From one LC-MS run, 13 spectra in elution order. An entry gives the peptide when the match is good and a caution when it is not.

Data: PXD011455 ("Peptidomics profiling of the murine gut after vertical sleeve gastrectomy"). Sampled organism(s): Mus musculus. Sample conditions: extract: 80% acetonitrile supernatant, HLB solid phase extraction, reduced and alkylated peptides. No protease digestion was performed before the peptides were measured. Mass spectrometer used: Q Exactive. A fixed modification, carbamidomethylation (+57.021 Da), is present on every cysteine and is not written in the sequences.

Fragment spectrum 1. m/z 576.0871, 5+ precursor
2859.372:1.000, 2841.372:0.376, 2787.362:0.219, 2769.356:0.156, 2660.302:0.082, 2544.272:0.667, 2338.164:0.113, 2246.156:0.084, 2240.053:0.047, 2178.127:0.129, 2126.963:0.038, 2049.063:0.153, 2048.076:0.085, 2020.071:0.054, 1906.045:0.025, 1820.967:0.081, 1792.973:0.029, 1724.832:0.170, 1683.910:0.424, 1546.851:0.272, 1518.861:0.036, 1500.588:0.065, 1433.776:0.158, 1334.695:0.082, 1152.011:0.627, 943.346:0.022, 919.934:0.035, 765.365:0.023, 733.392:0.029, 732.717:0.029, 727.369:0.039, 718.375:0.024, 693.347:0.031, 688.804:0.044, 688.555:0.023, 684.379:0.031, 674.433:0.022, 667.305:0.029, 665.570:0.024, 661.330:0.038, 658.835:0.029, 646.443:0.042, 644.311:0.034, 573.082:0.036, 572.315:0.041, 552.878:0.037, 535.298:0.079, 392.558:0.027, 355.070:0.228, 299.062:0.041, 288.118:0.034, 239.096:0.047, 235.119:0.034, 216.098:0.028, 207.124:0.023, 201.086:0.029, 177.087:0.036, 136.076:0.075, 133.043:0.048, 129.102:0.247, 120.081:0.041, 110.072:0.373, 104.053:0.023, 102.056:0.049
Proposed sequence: YRSKTSNRPLMVIHHLDECPHSQA - 90%
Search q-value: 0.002
Assignments: 102.056: E immonium, 104.053: M immonium, 110.072: H immonium, 133.043: C(cam) immonium, 136.076: Y immonium, 201.086: y2-NH3, 288.118: y3-NH3, 535.298: b4, 658.835: b11-H2O++, 943.346: y8, 1334.695: b11, 1433.776: b12, 1518.861: a13, 1546.851: b13, 1683.910: b14, 1792.973: a15, 1820.967: b15, 2049.063: b17, 2178.127: b18, 2338.164: b19, 2769.356: b23-H2O, 2787.362: b23

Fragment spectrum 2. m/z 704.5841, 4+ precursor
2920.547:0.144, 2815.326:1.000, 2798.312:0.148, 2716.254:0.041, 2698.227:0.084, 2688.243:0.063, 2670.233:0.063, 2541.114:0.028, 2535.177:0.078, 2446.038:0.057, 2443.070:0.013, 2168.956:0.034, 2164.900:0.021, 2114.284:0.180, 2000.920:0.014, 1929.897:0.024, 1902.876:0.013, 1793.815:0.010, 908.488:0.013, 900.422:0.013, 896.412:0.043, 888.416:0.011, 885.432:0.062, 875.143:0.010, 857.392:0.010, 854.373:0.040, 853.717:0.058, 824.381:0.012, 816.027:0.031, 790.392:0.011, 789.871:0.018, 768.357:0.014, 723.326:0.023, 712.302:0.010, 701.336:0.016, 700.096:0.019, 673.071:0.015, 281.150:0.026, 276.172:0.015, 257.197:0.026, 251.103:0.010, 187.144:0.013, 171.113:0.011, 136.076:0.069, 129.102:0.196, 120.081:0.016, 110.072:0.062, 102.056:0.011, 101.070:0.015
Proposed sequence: KKIYDGGARTEDDEQSHPTKYDYV - 90%
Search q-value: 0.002
Assignments: 101.070: Q immonium, 102.056: E immonium, 110.072: H immonium, 129.102: b2++, 136.076: Y immonium, 257.197: b2, 281.150: y2, 723.326: y19+++, 768.357: internal-PTKYDY, 789.871: b14++, 816.027: y21+++, 853.717: y22+++, 854.373: y14-H2O++, 885.432: y7, 888.416: b16-H2O++, 896.412: y23+++, 1793.815: b16, 2446.038: y21, 2535.177: b22, 2541.114: y22-H2O, 2670.233: y23-NH3, 2698.227: b23, 2815.326: prec

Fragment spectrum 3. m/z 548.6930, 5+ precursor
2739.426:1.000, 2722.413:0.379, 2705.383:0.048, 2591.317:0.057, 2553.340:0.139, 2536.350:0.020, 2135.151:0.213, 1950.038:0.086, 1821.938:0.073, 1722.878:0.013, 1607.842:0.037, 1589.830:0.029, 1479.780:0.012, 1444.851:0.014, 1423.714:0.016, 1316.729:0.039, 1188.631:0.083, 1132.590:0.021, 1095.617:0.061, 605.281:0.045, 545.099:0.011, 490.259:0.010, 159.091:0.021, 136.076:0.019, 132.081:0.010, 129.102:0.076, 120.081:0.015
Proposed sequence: WFRDGKKVDQYKGKRDLESLRD - 90%
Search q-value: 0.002
Assignments: 120.081: F immonium, 136.076: Y immonium, 159.091: W immonium, 490.259: b3, 605.281: b4, 1132.590: b9, 1188.631: y10, 1316.729: y11, 1423.714: b11, 1479.780: y12, 1589.830: y13-H2O, 1607.842: y13, 1722.878: y14, 1821.938: y15, 1950.038: y16, 2135.151: y18, 2536.350: y21-NH3, 2553.340: y21, 2739.426: prec

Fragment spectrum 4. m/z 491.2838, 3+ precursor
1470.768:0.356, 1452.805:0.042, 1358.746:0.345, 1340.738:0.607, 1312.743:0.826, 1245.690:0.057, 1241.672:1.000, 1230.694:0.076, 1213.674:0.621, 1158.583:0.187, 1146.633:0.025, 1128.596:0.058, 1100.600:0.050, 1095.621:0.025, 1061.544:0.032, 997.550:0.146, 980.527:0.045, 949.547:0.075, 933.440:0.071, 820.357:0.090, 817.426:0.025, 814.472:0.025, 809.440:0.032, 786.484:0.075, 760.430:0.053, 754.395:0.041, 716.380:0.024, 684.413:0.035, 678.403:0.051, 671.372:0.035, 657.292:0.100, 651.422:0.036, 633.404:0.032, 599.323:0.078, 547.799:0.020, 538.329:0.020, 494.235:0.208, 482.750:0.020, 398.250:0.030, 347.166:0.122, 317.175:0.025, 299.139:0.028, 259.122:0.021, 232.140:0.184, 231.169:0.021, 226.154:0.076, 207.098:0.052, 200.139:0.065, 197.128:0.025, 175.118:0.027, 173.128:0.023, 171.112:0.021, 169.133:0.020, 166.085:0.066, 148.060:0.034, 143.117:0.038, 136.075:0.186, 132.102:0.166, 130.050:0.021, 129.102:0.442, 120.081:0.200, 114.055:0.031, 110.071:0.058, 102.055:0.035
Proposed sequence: IQRSGGIERPFVL - 99%
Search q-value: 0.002
Assignments: 102.055: E immonium, 120.081: F immonium, 132.102: y1, 143.117: internal-GI-CO, 171.112: internal-GI, 231.169: y2, 398.250: b3, 547.799: b10++, 599.323: b6, 760.430: y6, 980.527: b9-NH3, 997.550: b9, 1213.674: y11-NH3, 1230.694: y11, 1241.672: b11, 1312.743: a12, 1340.738: b12, 1358.746: y12

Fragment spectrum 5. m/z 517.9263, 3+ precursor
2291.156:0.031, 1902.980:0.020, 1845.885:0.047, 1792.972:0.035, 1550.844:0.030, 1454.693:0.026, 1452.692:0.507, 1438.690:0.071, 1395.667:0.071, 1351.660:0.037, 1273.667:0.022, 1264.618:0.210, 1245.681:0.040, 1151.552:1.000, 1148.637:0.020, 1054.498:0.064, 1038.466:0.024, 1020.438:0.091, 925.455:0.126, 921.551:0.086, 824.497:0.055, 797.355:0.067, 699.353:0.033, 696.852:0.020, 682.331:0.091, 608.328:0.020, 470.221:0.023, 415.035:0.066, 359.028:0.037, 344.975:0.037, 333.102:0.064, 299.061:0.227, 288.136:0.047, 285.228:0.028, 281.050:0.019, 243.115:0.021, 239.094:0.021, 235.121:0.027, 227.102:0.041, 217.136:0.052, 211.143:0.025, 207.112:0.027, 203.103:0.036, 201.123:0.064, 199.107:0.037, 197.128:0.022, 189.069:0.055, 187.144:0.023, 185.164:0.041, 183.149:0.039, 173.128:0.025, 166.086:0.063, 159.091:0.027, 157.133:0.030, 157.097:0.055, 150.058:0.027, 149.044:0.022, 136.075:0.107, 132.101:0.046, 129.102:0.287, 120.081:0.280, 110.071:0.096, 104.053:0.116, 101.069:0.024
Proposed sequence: VGMLPEKDCRYAL - 99%
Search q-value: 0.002
Assignments: 104.053: M immonium, 129.102: a2, 132.101: y1, 136.075: Y immonium, 157.097: b2, 183.149: internal-LP-CO, 189.069: internal-GM, 199.107: internal-PE-CO, 211.143: internal-LP, 227.102: internal-PE, 288.136: b3, 470.221: internal-PEKD, 682.331: y5, 797.355: y6, 925.455: y7, 1054.498: y8, 1151.552: y9, 1264.618: y10, 1395.667: y11, 1452.692: y12

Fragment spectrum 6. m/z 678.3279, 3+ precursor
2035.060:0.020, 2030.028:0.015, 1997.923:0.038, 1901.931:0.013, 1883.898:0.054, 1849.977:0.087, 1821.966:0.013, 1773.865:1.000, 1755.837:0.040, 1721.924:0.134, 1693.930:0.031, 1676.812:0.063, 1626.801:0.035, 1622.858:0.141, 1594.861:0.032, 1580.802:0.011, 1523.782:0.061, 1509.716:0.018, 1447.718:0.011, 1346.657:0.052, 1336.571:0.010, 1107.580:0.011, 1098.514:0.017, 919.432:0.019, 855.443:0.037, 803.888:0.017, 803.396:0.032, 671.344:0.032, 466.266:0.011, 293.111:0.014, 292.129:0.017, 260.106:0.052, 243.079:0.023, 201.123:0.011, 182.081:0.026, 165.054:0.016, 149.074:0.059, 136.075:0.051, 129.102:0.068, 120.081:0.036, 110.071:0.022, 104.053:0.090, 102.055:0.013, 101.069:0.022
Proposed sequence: MQPASAKWYDRRDYVF - 90%
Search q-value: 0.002
Assignments: 101.069: Q immonium, 104.053: M immonium, 120.081: F immonium, 136.075: Y immonium, 243.079: b2-NH3, 260.106: b2, 855.443: y6, 1447.718: y10, 1676.812: y13, 1755.837: y14-H2O, 1773.865: y14, 1883.898: y15-H2O, 1901.931: y15

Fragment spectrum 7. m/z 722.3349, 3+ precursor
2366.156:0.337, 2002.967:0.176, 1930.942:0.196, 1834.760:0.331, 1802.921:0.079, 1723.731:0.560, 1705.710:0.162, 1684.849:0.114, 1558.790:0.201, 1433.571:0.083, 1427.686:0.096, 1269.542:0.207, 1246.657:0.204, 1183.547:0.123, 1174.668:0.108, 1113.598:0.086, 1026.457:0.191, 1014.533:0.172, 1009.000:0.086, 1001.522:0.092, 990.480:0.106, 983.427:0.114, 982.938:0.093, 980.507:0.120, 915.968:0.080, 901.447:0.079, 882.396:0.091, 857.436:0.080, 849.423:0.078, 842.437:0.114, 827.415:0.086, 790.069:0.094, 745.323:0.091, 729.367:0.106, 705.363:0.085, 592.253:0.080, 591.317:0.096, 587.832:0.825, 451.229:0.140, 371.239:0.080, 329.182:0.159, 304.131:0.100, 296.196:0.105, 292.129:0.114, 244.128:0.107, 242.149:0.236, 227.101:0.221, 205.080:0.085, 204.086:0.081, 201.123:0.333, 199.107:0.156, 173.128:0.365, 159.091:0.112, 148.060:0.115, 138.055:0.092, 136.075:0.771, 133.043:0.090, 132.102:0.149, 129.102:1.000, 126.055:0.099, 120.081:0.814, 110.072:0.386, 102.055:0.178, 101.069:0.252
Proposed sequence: ISLQYQYGGSWHHTCGGTL - 90%
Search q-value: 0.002
Assignments: 101.069: Q immonium, 110.072: H immonium, 132.102: y1, 133.043: C(cam) immonium, 136.075: Y immonium, 159.091: W immonium, 173.128: a2, 201.123: b2, 296.196: b3-H2O, 329.182: y4-H2O, 745.323: y7, 882.396: y8, 982.938: y17++, 1026.457: y18++, 1269.542: y12, 1705.710: y15-H2O, 1723.731: y15, 1834.760: y16-NH3

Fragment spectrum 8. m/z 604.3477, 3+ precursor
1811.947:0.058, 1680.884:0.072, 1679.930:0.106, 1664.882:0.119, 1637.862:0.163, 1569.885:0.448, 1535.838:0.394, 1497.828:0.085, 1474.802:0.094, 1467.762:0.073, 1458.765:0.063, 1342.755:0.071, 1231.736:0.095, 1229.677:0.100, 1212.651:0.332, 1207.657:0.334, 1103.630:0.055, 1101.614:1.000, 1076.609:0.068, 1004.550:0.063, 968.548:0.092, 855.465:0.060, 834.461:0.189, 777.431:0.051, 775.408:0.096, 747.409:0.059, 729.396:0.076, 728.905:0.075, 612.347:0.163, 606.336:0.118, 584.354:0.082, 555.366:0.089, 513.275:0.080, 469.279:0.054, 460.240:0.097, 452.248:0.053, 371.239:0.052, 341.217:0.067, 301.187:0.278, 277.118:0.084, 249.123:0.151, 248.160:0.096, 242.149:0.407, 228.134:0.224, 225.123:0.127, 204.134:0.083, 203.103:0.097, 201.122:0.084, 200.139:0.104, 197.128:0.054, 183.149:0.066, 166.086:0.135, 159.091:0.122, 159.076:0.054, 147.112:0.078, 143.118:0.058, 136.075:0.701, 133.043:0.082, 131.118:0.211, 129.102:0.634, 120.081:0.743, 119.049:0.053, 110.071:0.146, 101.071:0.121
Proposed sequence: LQLNIQPAVGQFQKAR - 99%
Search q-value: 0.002
Assignments: 101.071: Q immonium, 120.081: F immonium, 225.123: b2-NH3, 228.134: internal-AVG, 242.149: b2, 341.217: internal-LNI, 452.248: b4-NH3, 469.279: b4, 728.905: y13++, 777.431: y6, 834.461: y7, 1004.550: y9, 1101.614: y10, 1212.651: y11-NH3, 1229.677: y11, 1342.755: y12, 1569.885: y14

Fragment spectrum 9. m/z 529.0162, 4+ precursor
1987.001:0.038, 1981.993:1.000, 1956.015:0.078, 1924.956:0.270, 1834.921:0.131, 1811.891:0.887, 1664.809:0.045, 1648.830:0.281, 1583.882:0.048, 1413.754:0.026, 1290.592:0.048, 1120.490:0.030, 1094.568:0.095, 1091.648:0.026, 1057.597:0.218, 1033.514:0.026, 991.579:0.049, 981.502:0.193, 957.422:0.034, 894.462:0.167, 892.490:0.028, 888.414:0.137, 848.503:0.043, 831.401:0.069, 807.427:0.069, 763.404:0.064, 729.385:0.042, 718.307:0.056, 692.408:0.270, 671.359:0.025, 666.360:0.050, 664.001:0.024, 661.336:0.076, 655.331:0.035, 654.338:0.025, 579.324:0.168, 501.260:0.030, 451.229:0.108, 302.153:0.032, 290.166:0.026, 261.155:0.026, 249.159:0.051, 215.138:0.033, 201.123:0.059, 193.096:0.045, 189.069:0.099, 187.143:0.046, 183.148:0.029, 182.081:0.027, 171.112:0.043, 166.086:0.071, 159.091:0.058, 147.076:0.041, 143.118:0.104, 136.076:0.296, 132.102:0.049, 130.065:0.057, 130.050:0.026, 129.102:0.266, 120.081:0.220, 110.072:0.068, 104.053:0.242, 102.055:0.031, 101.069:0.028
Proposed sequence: MGLYGREPDLSSDIKERF - 99%
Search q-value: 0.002
Assignments: 102.055: E immonium, 104.053: M immonium, 120.081: F immonium, 136.076: Y immonium, 143.118: internal-GL-CO, 166.086: y1, 171.112: internal-GL, 189.069: b2, 201.123: internal-LS, 290.166: y4++, 302.153: b3, 451.229: y3, 579.324: y4, 661.336: y17+++, 692.408: y5, 807.427: y6, 894.462: y7, 981.502: y8, 1648.830: y14, 1811.891: y15, 1981.993: y17

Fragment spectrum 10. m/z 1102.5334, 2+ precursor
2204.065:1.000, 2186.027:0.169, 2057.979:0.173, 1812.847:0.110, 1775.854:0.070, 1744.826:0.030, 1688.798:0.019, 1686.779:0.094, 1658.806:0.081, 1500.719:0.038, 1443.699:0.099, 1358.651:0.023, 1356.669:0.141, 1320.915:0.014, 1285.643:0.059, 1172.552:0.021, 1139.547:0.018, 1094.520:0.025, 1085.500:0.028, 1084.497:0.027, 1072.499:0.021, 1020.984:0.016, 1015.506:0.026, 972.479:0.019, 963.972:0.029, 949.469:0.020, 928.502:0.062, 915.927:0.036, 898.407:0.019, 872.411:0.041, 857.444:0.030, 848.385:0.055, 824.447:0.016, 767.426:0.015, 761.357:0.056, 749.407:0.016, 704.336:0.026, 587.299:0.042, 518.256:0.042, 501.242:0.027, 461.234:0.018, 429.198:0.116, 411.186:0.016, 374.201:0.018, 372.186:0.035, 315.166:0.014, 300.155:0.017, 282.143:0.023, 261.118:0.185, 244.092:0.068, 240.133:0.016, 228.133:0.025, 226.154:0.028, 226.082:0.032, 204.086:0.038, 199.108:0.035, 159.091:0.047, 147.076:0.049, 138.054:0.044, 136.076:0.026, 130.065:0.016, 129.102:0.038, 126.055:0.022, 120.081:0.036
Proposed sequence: PTTEPKLGSTCLASGWGSINQ - 99%
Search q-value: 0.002
Assignments: 147.076: y1, 159.091: W immonium, 199.108: b2, 226.154: internal-PK, 228.133: internal-IN, 244.092: y2-NH3, 261.118: y2, 282.143: b3-H2O, 300.155: b3, 315.166: internal-SIN, 372.186: internal-GSIN, 374.201: y3, 411.186: b4-H2O, 429.198: b4, 461.234: y4, 518.256: y5, 704.336: y6, 749.407: b7-H2O, 761.357: y7, 767.426: b7, 824.447: b8, 848.385: y8, 872.411: b17++, 915.927: b18++, 963.972: b19-NH3++, 972.479: b19++, 1020.984: b20-NH3++, 1172.552: b11, 1285.643: b12, 1356.669: b13, 1443.699: b14, 1500.719: b15, 1658.806: a16, 1686.779: b16, 1775.854: y17, 1812.847: b18-H2O, 2057.979: b20, 2204.065: prec

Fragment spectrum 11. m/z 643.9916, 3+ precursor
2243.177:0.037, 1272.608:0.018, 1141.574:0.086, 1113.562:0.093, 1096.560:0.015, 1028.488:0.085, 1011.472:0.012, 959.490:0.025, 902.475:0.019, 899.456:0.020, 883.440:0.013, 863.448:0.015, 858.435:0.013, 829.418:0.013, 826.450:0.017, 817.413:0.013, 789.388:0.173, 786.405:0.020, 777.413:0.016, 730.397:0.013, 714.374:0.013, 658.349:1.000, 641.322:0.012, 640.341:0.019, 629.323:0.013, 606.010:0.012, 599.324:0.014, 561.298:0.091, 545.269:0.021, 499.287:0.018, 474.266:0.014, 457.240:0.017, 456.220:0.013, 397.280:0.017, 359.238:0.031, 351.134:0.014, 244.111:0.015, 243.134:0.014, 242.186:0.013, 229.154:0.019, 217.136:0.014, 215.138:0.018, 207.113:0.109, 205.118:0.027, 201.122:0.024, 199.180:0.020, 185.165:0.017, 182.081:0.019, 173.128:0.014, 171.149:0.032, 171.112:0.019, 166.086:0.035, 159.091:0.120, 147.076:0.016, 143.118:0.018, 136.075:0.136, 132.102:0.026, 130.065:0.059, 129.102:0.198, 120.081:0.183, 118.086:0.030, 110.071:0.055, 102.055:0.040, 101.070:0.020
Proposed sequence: LKNWGEGWGLMPSDRAL - 99%
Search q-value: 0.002
Assignments: 102.055: E immonium, 132.102: y1, 143.118: internal-GL-CO, 159.091: W immonium, 171.112: internal-GL, 242.186: b2, 359.238: y3, 456.220: internal-PSDR, 457.240: y4-NH3, 474.266: y4, 561.298: y5, 599.324: b5, 640.341: y6-H2O, 641.322: y6-NH3, 658.349: y6, 789.388: y7, 902.475: y8, 959.490: y9, 1011.472: b9-NH3, 1028.488: b9, 1141.574: b10, 1272.608: b11

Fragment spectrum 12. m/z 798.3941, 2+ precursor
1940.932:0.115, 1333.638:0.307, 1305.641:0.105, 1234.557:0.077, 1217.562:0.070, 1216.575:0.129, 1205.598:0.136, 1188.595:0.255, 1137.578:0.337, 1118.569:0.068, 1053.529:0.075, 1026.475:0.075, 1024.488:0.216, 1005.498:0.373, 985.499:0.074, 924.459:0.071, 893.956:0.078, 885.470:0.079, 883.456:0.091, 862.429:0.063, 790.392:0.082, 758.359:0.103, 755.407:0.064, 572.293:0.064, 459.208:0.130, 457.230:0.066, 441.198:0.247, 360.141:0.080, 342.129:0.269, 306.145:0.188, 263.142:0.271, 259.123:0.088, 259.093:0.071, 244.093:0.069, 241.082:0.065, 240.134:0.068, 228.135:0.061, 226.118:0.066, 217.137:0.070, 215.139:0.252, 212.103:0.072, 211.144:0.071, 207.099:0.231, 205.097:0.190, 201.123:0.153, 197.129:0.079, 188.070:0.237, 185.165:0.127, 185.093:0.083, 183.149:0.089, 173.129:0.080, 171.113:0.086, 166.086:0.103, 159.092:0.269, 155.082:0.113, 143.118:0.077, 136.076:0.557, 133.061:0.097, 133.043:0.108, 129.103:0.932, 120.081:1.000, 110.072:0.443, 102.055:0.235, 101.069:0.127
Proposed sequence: [+42.0106]-SETVICSSRATVML - 90%
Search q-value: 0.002
Assignments: 102.055: a1, 133.043: C(cam) immonium, 241.082: b2-H2O, 259.093: b2, 263.142: y2, 342.129: b3-H2O, 360.141: b3, 441.198: b4-H2O, 459.208: b4, 572.293: b5, 1024.488: y9, 1137.578: y10, 1216.575: b11-H2O, 1217.562: b11-NH3, 1234.557: b11, 1305.641: a12, 1333.638: b12

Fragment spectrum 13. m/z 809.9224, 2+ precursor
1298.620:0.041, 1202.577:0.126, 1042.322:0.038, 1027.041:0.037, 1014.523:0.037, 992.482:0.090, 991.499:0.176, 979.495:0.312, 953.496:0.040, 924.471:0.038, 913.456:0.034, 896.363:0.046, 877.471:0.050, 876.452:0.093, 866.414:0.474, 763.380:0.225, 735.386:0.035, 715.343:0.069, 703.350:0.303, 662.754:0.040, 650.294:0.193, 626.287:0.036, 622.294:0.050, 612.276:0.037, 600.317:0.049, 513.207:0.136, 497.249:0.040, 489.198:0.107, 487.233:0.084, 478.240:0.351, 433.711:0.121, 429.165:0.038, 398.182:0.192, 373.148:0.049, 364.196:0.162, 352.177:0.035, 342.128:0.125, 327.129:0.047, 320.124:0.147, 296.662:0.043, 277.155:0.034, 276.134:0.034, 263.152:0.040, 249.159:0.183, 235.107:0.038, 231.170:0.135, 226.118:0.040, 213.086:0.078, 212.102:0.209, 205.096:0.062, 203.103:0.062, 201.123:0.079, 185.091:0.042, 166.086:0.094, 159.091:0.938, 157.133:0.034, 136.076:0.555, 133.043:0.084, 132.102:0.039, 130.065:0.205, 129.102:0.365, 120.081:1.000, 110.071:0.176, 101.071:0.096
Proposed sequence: YLCGGVLLDPNWVL - 50%; alternatively YICGGVLLDPNWVL - 50%
Assignments, taking the likeliest candidate: 132.102: y1, 133.043: C(cam) immonium, 136.076: Y immonium, 159.091: W immonium, 231.170: y2, 249.159: a2, 277.155: b2, 327.129: internal-DPN, 398.182: internal-PNW, 497.249: internal-PNWV, 513.207: internal-DPNW, 650.294: b6, 735.386: a7, 763.380: b7, 876.452: b8, 991.499: b9, 1202.577: b11